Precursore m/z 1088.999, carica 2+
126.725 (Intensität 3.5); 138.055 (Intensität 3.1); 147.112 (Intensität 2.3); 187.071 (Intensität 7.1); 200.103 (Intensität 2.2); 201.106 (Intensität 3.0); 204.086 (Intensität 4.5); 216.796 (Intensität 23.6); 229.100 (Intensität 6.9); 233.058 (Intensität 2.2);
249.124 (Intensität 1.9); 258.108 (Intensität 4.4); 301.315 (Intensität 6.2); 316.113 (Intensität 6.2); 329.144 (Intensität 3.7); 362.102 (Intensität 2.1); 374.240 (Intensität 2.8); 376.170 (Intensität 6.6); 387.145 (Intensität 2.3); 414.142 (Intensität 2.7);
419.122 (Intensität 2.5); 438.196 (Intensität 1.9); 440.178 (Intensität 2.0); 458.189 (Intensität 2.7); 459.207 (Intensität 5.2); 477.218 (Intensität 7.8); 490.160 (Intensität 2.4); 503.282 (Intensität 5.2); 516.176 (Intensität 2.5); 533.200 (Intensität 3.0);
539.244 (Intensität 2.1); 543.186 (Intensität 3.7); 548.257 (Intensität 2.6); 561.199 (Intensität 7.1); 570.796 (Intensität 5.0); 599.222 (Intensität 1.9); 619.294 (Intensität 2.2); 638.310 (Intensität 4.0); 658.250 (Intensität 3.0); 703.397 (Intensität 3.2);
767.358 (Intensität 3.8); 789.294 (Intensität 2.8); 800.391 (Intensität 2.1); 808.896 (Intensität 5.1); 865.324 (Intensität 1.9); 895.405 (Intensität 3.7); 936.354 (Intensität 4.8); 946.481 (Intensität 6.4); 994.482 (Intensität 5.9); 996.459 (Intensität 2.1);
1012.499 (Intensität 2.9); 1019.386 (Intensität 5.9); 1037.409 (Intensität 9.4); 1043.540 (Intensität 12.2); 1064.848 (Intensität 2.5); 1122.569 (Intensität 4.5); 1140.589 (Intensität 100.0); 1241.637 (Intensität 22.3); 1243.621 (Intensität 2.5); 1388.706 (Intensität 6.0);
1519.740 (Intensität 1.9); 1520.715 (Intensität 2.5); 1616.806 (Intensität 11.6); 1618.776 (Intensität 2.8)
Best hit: AAGEECPMFTPPGGETVEQVK
Conf.: high
PTMs: none
Formula: C93H145N23O33S2
Share of listed intensity explained: 77%
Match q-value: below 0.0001
Protein: Fructose-2,6-bisphosphatase TIGAR (Tigar, Q8BZA9)
Measured neutral mass: 2175.983 Da
Assignments: y11 at 1140.589; y12 at 1241.637; y10 at 1043.540; y15 at 1616.806; b10 at 1037.409; int(PMFT) at 477.218; int(GE) at 187.071; b6 at 561.199; int(PM) at 229.100; int(PMF) at 376.170; y9 at 946.481; int(GEE) at 316.113; y13 at 1388.706; b10-H2O at 1019.386; int(ETVE) at 459.207; y4 at 503.282; y15 2+ at 808.896; y11 2+ at 570.796; b9 at 936.354; y11-H2O at 1122.569; int(EQ) at 258.108; b4 at 329.144; b6-H2O at 543.186; y6 at 703.397; a6 at 533.200; b7 at 658.250; int(PM-CO) at 201.106; b8 at 789.294; y3 at 374.240; b5 at 458.189; int(GEEC) at 419.122; y1 at 147.112; int(EC) at 233.058; b3 at 200.103; int(PPGGET) at 539.244; y15-NH3 2+ at 800.391; int(EEC) at 362.102; b5-H2O at 440.178; int(FT) at 249.124; y14 at 1519.740; int(PPGGE) at 438.196

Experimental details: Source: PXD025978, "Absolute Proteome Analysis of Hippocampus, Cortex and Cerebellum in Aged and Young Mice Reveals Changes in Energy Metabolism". The sample was prepared from Mus musculus. Digestion protease: trypsin. Peptides were fragmented with HCD and the spectra were recorded on Q Exactive HF.